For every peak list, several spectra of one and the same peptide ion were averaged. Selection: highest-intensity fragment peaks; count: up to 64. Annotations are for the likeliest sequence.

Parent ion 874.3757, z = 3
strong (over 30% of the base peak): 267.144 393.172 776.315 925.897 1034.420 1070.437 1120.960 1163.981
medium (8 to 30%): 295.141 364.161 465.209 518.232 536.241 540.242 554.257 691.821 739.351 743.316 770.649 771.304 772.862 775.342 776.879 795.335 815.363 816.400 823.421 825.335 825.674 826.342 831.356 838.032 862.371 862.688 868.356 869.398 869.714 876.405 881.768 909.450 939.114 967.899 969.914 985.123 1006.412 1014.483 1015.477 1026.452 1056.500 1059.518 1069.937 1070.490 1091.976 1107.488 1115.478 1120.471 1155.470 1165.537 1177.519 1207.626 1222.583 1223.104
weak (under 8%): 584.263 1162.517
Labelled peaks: y4 at 393.172, y5 +F at 540.242, y16²⁺ at 925.897, y18²⁺ +GC(cam) at 1034.420, y19²⁺ +A at 1069.937, y20²⁺ +T at 1120.471, y21²⁺ +S at 1163.981, y21³⁺ at 776.315, y22³⁺ +F at 825.335, b2 +FF at 295.141, b5 +STA at 554.257, b7 +GC(cam) at 771.304, b8 +P at 868.356, y14-NH3²⁺ at 795.335, y21-NH3²⁺ at 1155.470, b3-H2O at 364.161, b4-H2O at 465.209, b5-H2O at 536.241, a2 at 267.144, a7 at 743.316, y22³⁺+i at 825.674, y19²⁺+i at 1070.437
Matches:
#1 FFSTAGC(cam)PFGSNC(cam)HFLHNFPGGY, very likely, 90%
PTMs: carbamidomethylation on C7 and carbamidomethylation on C13
Explained intensity: 58%
Bond coverage: 9 of 22
Stretches of unproven order: G6-C7, F9-N18, P20-Y23

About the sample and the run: The sample originates from Zea mays. Fragmented by CID.